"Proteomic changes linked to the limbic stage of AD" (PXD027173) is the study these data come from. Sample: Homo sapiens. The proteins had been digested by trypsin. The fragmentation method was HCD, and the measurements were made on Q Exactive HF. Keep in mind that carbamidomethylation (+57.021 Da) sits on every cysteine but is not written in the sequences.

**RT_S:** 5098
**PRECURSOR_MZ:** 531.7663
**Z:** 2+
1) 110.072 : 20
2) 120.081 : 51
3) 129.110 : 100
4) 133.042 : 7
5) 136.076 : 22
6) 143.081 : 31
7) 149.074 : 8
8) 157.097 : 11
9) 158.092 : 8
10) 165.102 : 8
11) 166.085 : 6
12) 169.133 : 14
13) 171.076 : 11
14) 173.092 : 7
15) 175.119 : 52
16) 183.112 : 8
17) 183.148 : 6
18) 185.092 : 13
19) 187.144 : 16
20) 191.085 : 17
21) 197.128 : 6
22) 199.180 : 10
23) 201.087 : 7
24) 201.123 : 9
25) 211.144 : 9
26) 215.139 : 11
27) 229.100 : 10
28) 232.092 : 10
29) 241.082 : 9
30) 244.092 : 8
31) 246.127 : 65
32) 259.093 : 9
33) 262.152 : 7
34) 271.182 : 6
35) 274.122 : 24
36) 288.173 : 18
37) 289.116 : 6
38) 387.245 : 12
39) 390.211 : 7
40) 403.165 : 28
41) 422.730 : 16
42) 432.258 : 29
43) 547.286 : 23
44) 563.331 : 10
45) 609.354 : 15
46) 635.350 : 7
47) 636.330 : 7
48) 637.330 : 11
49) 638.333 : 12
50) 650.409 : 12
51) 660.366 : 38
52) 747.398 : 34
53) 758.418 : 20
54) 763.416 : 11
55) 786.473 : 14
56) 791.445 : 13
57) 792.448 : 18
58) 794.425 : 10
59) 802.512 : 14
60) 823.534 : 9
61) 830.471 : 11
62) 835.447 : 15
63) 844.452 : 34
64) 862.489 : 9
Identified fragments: 175.12 is y1 +R; 432.26 is y4 +LSG; 547.29 is y5 +D; 660.37 is y6 +L; 747.40 is y7 +S; 844.45 is y8 +P; 422.73 is y8 2+; 403.17 is b4; 158.09 is y1-NH3; 191.09 is a2
Putative peptide: SMPSLDLSGR (confidence 99%)
Molecular formula: C43H75N13O16S
Calculated mass: 1061.5175 Da
Precursor error: +0.5 ppm
Explained intensity: 26%
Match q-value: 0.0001